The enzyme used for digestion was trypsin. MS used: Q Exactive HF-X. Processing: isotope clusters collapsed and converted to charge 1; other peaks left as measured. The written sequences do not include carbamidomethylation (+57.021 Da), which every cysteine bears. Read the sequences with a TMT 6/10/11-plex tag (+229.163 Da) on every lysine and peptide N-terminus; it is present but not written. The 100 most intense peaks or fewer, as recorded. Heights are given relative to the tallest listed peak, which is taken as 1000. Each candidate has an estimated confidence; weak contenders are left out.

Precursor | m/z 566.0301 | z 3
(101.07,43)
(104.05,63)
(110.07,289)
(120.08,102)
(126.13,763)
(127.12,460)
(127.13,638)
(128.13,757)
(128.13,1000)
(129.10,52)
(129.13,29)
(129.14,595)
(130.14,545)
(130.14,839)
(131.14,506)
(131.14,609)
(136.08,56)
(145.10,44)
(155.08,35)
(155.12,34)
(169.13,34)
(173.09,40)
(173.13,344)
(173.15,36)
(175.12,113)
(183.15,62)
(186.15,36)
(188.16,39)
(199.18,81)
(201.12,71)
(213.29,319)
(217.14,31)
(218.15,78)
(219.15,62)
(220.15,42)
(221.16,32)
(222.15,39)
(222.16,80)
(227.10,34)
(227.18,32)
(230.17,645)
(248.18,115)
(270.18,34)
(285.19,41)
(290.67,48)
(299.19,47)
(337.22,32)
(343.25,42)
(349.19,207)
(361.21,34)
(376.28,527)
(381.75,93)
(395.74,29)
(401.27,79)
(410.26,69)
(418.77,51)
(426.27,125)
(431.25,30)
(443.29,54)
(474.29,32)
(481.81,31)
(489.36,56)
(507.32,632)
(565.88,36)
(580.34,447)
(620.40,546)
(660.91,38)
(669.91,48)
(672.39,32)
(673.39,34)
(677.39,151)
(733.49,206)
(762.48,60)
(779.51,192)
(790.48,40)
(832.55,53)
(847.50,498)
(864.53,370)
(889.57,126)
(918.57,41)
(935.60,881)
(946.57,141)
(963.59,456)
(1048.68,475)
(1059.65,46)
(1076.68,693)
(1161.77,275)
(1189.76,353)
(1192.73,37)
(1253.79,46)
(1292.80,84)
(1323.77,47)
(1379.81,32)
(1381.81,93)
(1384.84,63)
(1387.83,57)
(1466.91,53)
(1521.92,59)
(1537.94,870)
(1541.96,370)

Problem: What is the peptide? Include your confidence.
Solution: GRPGPIGVLLMK
Probability correct: 99%

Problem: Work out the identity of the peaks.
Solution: 376.28 (y1), 507.32 (y2), 620.40 (y3), 733.49 (y4), 832.55 (y5), 889.57 (y6), 1253.79 (y10), 443.29 (b2), 222.15 (b2^2+), 299.19 (b4^2+), 864.53 (b7), 963.59 (b8), 1076.68 (b9), 1189.76 (b10), 660.91 (b11^2+), 426.27 (b2-NH3), 580.34 (b4-NH3), 290.67 (b4-NH3^2+), 677.39 (b5-NH3), 790.48 (b6-NH3), 395.74 (b6-NH3^2+), 847.50 (b7-NH3), 946.57 (b8-NH3), 1059.65 (b9-NH3), 935.60 (a8), 1048.68 (a9), 1161.77 (a10), 155.08 (internal PG), 199.18 (internal LL-CO), 227.18 (internal LL), 270.18 (internal IGV), 104.05 (imm M), 230.17 (cleaved tag), 126.13 (tag reporter), 127.12 (tag reporter), 127.13 (tag reporter), 128.13 (tag reporter), 128.13 (tag reporter), 129.13 (tag reporter), 129.14 (tag reporter), 130.14 (tag reporter), 130.14 (tag reporter), 131.14 (tag reporter), 131.14 (tag reporter)